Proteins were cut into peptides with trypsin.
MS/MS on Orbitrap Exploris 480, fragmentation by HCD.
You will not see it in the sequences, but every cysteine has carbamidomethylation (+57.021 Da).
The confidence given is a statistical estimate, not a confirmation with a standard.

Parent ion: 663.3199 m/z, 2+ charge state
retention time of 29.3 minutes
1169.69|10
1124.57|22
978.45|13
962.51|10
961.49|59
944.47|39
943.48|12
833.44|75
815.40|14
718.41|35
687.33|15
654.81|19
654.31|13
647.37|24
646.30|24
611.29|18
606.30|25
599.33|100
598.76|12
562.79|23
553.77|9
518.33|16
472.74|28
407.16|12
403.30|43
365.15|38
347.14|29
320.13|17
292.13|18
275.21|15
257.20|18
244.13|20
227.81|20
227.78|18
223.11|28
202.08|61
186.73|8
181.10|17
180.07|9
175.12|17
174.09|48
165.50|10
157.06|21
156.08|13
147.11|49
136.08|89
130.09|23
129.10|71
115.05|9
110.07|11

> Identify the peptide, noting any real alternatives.
1. NSYQDAEDKKK 0.99

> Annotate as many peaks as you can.
* 129.10 = y1-H2O
* 130.09 = y1-NH3
* 136.08 = Imm-Y
* 147.11 = y1
* 174.09 = a2
* 202.08 = b2
* 244.13 = int(DK)
* 257.20 = y2-H2O
* 275.21 = y2
* 292.13 = int(YQ)
* 347.14 = b3-H2O
* 365.15 = b3
* 403.30 = y3
* 407.16 = int(YQD)
* 472.74 = y8-NH3^2
* 518.33 = y4
* 553.77 = y9-H2O^2
* 562.79 = y9^2
* 606.30 = y10^2
* 647.37 = y5
* 654.31 = precursor-H2O^2
* 654.81 = precursor-NH3^2
* 718.41 = y6
* 833.44 = y7
* 943.48 = y8-H2O
* 944.47 = y8-NH3
* 961.49 = y8
* 1124.57 = y9

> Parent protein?
Caldesmon 1 (Cald1, E9QA15), residues 175 to 185.